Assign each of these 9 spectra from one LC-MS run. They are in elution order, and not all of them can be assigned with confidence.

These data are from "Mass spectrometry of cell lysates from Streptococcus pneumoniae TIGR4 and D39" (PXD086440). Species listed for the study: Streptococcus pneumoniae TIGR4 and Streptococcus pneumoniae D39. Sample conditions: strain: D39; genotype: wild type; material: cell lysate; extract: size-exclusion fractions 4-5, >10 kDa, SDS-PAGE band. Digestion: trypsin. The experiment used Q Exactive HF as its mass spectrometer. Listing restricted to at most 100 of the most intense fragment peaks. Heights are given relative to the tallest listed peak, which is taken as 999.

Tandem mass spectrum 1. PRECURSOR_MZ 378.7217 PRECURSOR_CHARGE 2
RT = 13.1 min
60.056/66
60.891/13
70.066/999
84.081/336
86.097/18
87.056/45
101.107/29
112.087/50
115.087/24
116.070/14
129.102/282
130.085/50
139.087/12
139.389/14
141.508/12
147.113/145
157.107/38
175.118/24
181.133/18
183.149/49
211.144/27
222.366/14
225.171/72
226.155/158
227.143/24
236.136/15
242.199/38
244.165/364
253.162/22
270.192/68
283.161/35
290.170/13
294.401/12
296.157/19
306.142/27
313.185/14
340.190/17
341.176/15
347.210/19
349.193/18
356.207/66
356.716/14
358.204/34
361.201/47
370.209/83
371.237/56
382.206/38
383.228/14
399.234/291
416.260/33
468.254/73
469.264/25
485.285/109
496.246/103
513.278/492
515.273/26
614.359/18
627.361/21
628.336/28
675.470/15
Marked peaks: none made
Possible peptides: no reliable match

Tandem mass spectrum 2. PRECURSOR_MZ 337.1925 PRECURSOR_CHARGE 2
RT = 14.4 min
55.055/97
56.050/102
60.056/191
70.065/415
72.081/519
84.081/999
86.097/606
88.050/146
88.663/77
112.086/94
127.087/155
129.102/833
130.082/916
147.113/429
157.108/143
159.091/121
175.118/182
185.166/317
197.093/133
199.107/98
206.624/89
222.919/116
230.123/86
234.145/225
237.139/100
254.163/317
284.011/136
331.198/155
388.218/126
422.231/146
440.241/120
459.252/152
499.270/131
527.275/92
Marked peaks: none made
Possible peptides: not identified

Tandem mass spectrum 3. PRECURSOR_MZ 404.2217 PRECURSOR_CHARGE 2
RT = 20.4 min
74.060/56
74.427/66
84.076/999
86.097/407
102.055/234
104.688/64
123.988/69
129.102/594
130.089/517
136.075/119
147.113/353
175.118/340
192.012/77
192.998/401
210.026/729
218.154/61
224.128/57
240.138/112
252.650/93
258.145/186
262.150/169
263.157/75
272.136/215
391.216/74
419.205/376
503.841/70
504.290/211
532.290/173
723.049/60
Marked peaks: none made
Possible peptides: no reliable match

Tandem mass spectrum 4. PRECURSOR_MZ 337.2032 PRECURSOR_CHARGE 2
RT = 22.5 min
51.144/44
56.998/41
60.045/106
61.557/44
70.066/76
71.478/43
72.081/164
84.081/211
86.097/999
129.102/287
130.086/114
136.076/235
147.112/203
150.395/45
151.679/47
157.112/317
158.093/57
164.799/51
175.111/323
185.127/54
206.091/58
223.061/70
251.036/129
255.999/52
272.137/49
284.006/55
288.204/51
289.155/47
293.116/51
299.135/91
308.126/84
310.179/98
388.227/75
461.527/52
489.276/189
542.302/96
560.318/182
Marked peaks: none made
Possible peptides: no peptide assigned

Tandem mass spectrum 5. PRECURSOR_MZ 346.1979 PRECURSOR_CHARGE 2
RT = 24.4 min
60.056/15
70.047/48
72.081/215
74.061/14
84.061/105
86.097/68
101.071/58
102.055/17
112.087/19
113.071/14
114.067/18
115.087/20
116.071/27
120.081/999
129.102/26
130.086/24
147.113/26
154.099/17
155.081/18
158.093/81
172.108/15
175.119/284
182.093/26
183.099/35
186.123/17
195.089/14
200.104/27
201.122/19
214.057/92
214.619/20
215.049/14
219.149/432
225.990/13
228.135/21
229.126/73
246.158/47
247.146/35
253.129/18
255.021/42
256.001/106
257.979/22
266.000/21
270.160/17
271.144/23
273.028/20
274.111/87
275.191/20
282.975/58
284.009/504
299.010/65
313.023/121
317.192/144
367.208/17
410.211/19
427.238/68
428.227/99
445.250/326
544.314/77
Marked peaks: none made
Possible peptides: no reliable match

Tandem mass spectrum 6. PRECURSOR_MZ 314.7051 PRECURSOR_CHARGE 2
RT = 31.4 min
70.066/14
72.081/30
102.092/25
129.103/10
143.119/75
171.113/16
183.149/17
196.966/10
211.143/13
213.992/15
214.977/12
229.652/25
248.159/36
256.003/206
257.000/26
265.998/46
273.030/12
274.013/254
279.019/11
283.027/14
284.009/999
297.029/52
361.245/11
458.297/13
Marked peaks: none made
Possible peptides: no reliable match

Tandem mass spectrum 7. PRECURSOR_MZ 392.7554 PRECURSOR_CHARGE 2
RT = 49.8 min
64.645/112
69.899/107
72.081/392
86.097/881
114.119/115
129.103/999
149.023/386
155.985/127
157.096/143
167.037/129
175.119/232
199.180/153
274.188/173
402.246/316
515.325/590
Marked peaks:
imm(V) 72.081
imm(L/I) 86.097
a2 129.103
b2 157.096
y1 175.119
y2 274.188
y3 402.246
y4 515.325
Possible peptides:
1. GVILQVR (90%)

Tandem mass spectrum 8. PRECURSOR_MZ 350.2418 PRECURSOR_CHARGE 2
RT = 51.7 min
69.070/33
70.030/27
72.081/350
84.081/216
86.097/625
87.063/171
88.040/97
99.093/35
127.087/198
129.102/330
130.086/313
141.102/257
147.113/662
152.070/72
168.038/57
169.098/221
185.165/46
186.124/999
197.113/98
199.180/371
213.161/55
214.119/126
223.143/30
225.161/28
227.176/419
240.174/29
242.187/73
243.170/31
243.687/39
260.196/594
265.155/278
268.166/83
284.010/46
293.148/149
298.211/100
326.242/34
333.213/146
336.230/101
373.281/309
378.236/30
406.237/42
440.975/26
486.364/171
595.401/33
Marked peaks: none made
Possible peptides: not identified

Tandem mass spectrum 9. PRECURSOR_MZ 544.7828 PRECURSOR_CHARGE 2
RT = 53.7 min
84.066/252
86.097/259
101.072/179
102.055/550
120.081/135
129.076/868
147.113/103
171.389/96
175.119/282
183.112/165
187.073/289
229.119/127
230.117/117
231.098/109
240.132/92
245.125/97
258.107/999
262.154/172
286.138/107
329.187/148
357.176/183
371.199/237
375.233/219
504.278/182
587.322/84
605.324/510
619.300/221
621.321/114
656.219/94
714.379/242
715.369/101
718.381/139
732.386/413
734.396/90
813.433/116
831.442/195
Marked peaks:
imm(L/I) 86.097
imm(Q) 101.072
imm(E) 102.055
y1 175.119
b3 357.176
y3 375.233
y4 504.278
y6-18 714.379
y6-17 715.369
y6 732.386
Possible peptides:
1. DQLVEETVR (35%)